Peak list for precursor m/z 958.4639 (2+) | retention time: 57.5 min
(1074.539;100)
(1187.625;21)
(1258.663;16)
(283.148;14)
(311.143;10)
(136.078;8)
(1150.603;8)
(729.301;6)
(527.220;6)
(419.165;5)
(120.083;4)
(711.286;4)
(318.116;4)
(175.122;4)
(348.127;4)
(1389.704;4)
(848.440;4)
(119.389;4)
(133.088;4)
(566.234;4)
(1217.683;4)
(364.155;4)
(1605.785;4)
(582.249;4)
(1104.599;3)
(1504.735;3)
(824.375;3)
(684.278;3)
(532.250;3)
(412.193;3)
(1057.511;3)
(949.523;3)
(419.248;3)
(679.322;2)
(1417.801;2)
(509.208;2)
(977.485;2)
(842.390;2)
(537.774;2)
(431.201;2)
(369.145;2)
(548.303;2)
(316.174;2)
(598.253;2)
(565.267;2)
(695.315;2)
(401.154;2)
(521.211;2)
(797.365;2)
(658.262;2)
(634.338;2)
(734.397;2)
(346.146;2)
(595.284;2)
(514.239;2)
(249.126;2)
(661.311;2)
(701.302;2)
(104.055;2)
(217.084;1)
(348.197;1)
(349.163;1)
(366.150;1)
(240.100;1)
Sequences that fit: {"YFTDMALPENSVEMLR": "99%"}
Modifications: none
Error: +14.4 ppm
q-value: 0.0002
Taxon: Carnobacterium divergens
Residues whose order the peaks leave open: Y1-F2, S11-E13, M14-L15
Ion assignments: 175.122 y1+; 419.248 y3+; 734.397 y6+; 848.440 y7+; 977.485 y8+; 1074.539 y9+; 537.774 y9++; 1187.625 y10+; 1258.663 y11+; 1389.704 y12+; 1504.735 y13+; 1605.785 y14+; 311.143 b2+; 412.193 b3+; 527.220 b4+; 658.262 b5+; 729.301 b6+; 842.390 b7+; 1057.511 y9-NH3+; 509.208 b4-H2O+; 711.286 b6-H2O+; 824.375 b7-H2O+; 283.148 a2+; 701.302 a6+; 217.084 internal TD; 249.126 internal FT; 316.174 internal MAL; 318.116 internal DMA; 346.146 internal FTD-H2O; 348.127 internal TDM; 364.155 internal FTD; 419.165 internal TDMA; 431.201 internal DMAL; 104.055 immonium M; 120.083 immonium F; 136.078 immonium Y

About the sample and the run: Sample conditions: material: bacterial cells; medium: meat simulation medium; time: exponential growth phase. The protease here was trypsin. Precursors were fragmented using HCD; instrument: Q Exactive HF-X.